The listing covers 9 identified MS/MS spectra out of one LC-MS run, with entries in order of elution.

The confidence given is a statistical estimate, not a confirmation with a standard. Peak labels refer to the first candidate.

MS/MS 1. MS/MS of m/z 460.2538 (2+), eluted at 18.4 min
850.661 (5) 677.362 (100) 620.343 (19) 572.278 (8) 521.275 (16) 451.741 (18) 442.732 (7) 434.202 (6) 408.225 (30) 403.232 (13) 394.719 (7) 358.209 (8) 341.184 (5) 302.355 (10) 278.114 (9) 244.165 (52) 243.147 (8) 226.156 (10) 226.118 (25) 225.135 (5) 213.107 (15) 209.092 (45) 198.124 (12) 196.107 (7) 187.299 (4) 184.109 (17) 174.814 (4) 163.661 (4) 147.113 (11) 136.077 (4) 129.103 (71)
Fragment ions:
147.113 → y1
244.165 → y2
358.209 → y3
521.275 → y4
620.343 → y5
677.362 → y6
403.232 → y7^2+
243.147 → b2
129.103 → y1-H2O
226.156 → y2-H2O
341.184 → y3-NH3
394.719 → y7-NH3^2+
225.135 → b2-H2O
226.118 → b2-NH3
451.741 → parent-NH3^2+
278.114 → int. YN
434.202 → int. GVYN
136.077 → Imm-Y
Assignment: NKGVYNPK
Reliability: almost certain
Elemental formula: C41H66N12O12 | Bonds covered: 7 of 7 | Precursor neutral mass: 918.493 Da

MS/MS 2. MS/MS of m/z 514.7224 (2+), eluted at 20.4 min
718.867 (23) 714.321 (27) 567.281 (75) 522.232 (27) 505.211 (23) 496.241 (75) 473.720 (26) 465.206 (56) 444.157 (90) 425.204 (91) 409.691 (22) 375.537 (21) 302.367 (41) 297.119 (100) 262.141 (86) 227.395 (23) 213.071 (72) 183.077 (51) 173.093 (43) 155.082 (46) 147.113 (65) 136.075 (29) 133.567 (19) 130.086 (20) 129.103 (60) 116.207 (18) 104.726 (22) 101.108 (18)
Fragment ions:
147.113 → y1
262.141 → y2
425.204 → y3
496.241 → y4
567.281 → y5
714.321 → y6
129.103 → y1-H2O
130.086 → y1-NH3
183.077 → b2-H2O
297.119 → b3-H2O
444.157 → b4-H2O
173.093 → a2
101.108 → Imm-K
136.075 → Imm-Y
Assignment: EANM(+15.99)AAYDK
Reliability: almost certain
Elemental formula: C42H65N11O17S | Bonds covered: 6 of 8 | Precursor neutral mass: 1027.430 Da

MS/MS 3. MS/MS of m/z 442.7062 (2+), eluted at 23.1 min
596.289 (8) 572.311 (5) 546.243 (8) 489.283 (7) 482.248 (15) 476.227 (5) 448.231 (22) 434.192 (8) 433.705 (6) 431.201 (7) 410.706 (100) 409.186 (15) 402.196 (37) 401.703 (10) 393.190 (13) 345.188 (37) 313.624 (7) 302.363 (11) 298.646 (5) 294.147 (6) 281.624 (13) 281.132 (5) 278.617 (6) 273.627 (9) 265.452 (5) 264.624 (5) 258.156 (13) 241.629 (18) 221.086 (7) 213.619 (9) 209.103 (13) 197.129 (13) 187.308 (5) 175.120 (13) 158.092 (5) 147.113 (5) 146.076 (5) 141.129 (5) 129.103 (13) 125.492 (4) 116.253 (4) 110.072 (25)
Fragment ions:
175.120 → y1
409.186 → y3
546.243 → y4
273.627 → y4^2+
476.227 → b4
158.092 → y1-NH3
258.156 → y2-CH4SO
345.188 → y3-CH4SO
482.248 → y4-CH4SO
241.629 → y4-CH4SO^2+
264.624 → y4-H2O^2+
596.289 → y5-CH4SO
197.129 → a2
448.231 → a4
410.706 → parent-CH4SO^2+
433.705 → parent-H2O^2+
434.192 → parent-NH3^2+
110.072 → Imm-H
Assignment: (-17.03)-QLNHSM(+15.99)R
Reliability: highly likely
Elemental formula: C35H57N13O12S | Bonds covered: 3 of 6 | Precursor neutral mass: 883.398 Da

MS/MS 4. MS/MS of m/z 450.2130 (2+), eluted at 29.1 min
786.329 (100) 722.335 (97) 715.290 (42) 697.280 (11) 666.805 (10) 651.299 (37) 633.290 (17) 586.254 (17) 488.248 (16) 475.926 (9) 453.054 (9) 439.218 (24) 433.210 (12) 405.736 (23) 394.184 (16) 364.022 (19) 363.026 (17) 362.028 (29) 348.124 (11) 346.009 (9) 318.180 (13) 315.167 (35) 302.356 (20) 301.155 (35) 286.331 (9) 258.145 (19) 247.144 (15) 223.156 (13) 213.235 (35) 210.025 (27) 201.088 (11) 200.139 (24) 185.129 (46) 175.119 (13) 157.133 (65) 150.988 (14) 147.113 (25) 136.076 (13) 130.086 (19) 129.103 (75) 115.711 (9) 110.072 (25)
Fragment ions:
147.113 → y1
439.218 → y3
586.254 → y4
715.290 → y5
786.329 → y6
185.129 → b2
129.103 → y1-H2O
130.086 → y1-NH3
258.145 → y2-H2O
651.299 → y5-CH4SO
697.280 → y5-H2O
722.335 → y6-CH4SO
157.133 → a2
348.124 → int. AEM(+15.99)
136.076 → Imm-Y
Assignment: IAEM(+15.99)YEK
Reliability: almost certain
Elemental formula: C39H62N8O14S | Bonds covered: 5 of 6 | Precursor neutral mass: 898.411 Da

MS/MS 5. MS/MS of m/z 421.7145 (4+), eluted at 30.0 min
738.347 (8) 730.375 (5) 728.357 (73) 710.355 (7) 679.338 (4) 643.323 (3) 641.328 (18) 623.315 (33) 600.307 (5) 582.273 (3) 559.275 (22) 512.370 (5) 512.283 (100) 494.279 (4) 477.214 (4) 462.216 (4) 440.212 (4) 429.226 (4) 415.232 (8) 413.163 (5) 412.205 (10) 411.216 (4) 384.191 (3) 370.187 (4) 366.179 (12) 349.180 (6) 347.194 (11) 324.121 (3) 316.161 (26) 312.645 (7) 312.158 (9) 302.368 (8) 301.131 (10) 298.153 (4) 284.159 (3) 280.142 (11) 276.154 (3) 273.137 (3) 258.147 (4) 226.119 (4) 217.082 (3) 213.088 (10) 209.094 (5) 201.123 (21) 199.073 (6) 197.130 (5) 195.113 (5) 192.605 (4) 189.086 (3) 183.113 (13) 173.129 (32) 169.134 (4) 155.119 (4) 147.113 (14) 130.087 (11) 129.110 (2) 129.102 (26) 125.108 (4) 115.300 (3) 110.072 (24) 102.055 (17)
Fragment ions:
147.113 → y1
276.154 → y2
347.194 → y3
462.216 → y4
559.275 → y5
280.142 → y5^2+
429.226 → b3
129.102 → y1-H2O
130.087 → y1-NH3
258.147 → y2-H2O
411.216 → b3-H2O
412.205 → b3-NH3
312.645 → b5-NH3^2+
102.055 → Imm-E
110.072 → Imm-H
Assignment: KYHPDINKEPDAEK
Reliability: highly likely
Elemental formula: C74H114N20O25 | Bonds covered: 6 of 13 | Precursor neutral mass: 1682.829 Da

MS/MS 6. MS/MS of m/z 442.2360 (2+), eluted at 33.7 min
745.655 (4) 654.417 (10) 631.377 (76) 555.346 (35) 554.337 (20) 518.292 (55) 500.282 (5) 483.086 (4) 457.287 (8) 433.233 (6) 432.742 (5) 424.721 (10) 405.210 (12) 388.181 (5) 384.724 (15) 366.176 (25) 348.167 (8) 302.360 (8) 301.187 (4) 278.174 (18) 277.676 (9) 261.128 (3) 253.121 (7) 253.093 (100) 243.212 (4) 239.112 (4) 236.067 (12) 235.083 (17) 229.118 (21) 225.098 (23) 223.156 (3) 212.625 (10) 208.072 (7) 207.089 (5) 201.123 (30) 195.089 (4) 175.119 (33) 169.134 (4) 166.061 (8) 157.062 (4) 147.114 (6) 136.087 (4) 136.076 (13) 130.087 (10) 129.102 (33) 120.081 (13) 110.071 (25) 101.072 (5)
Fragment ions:
175.119 → y1
405.210 → y3
518.292 → y4
631.377 → y5
384.724 → y6^2+
253.093 → b2
366.176 → b3
388.181 → y3-NH3
500.282 → y4-H2O
235.083 → b2-H2O
348.167 → b3-H2O
225.098 → a2
433.233 → parent-H2O^2+
110.071 → Imm-H
Assignment: DHLLTER
Reliability: almost certain
Elemental formula: C37H62N12O13 | Bonds covered: 5 of 6 | Precursor neutral mass: 882.457 Da

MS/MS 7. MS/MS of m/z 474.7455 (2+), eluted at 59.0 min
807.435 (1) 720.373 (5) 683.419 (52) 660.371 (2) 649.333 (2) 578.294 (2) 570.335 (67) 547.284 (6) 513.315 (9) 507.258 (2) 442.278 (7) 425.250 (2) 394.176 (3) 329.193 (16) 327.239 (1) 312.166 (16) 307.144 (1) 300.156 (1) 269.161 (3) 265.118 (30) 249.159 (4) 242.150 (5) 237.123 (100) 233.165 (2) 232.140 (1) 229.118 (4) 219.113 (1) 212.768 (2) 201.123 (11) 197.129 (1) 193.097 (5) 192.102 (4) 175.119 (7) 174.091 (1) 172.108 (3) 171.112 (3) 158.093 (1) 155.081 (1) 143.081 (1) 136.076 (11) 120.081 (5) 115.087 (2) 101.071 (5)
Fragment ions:
307.144 → y2
394.176 → y3
507.258 → y4
578.294 → y5
649.333 → y6
720.373 → y7
229.118 → b2
300.156 → b3
201.123 → a2
Assignment: DIAAALSC(+57.02)K
Reliability: highly likely
Elemental formula: C39H69N11O14S | Bonds covered: 6 of 8 | Precursor neutral mass: 947.476 Da
Probably mixed in: TYIGALPGR (2+, m/z 474.27): y1 175.119, y2 232.140, b2 265.118, y3 329.193, y4 442.278, y5 513.315, y6 570.335, y7 683.419

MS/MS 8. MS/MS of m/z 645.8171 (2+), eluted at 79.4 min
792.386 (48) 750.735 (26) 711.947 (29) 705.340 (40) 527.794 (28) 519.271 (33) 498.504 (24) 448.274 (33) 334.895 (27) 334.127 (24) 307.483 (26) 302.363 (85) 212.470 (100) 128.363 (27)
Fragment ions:
519.271 → y4
705.340 → y5
792.386 → y6
Assignment: SNPSLSWAIC(+57.02)R
Reliability: highly likely
Elemental formula: C55H87N17O17S | Bonds covered: 3 of 10 | Precursor neutral mass: 1289.620 Da

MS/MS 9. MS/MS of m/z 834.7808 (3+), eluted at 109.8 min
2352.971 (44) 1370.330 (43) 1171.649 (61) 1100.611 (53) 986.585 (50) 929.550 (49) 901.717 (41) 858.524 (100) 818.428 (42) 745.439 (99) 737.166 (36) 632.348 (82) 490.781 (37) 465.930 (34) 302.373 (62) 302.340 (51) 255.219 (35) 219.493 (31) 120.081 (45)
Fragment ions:
632.348 → y5
745.439 → y6
858.524 → y7
929.550 → y8
986.585 → y9
1100.611 → y10
1171.649 → y11
818.428 → b6
120.081 → b2-H2O^2+
Assignment: KQDWIFSGQLQANGALIASLWR
Reliability: highly likely
Elemental formula: C115H176N32O31 | Bonds covered: 8 of 21 | Precursor neutral mass: 2501.321 Da

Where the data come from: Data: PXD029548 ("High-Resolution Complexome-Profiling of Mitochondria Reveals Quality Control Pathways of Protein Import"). Sampled organism(s): Saccharomyces cerevisiae. Protease: trypsin. The spectra were recorded on Orbitrap Exploris 480.